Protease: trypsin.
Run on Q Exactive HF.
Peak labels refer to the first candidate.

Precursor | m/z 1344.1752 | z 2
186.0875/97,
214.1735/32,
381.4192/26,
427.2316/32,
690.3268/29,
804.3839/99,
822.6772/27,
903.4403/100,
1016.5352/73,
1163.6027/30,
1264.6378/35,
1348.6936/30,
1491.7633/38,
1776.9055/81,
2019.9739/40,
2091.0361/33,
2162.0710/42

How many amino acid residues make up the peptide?
Its length is 24 residues.

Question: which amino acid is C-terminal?
Residue: arginine (R).

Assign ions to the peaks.
690.3268 = y5, 804.3839 = y6, 903.4403 = y7, 1016.5352 = y8, 1163.6027 = y9, 1264.6378 = y10, 1491.7633 = y12, 1776.9055 = y15, 2019.9739 = y17, 2091.0361 = y18, 2162.0710 = y19, 186.0875 = b2, 427.2316 = b4

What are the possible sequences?
1) GQLQVAANEGLDNLTFIVNC[+57.0215]NLQR (90%)

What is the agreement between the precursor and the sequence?
Theoretical m/z = 1344.1821, thus error = -5.2 ppm.

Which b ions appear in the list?
b2 and b4.

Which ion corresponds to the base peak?
m/z 903.4403 is labelled y7, which refers to the last 7 residues (VNCNLQR), charge 1+.